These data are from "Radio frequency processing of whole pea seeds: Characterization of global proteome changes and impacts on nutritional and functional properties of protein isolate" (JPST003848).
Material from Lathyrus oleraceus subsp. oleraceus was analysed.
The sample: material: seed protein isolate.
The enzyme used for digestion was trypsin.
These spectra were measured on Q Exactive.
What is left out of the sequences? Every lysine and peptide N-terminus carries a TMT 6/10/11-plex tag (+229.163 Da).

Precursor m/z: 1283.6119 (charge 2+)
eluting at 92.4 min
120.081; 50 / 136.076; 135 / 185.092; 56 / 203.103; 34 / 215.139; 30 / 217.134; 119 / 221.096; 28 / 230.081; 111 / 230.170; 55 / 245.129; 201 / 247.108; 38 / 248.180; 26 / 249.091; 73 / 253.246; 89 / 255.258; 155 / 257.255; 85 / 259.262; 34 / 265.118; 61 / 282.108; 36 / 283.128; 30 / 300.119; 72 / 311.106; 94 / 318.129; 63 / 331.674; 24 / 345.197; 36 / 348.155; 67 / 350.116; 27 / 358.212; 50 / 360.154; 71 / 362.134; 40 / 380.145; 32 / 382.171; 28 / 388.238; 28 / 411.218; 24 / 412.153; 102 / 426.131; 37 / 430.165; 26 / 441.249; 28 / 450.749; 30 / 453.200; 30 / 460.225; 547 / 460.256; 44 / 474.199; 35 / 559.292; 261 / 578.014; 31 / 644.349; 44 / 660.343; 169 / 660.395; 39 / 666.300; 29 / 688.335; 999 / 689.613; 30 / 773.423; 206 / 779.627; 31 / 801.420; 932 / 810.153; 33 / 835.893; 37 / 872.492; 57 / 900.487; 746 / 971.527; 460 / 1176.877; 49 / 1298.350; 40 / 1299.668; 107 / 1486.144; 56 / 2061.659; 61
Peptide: DDVELVAVNDPFITTDYM[+15.9949]TY (0.99)
Elemental formula: C112[13C]4H173N22[15N]O40S; Calculated mass: 2565.2035 Da; Mass error: +2.2 ppm; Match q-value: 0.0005; Precursor neutral mass: 2565.209 Da; Order not shown by the fragments: V8-D10, P11-Y17, T19-Y20
Fragment ions:
ion	m/z
b4	688.335
b5	801.420
b6	900.487
b2	460.225
b7	971.527
b3	559.292
a5	773.423
internal PF	245.129
a4	660.343
immonium Y	136.076
internal PF-28	217.134
b10	1299.668
y3-18	412.153
internal YM[+15.9949]	311.106
internal M[+15.9949]T	249.091
internal TTD-18	300.119
internal DPF	360.154
internal TTD	318.129
y2-18	265.118
a6	872.492
internal TT-18	185.092
tag ion	230.170
immonium F	120.081
internal PFI	358.212
internal TDY-18	362.134
internal DYM[+15.9949]	426.131
b1	345.197
internal NDPF	474.199
internal TT	203.103
internal TDY	380.145
y2	283.128
internal IT	215.139
internal M[+15.9949]T-28	221.096
y3	430.165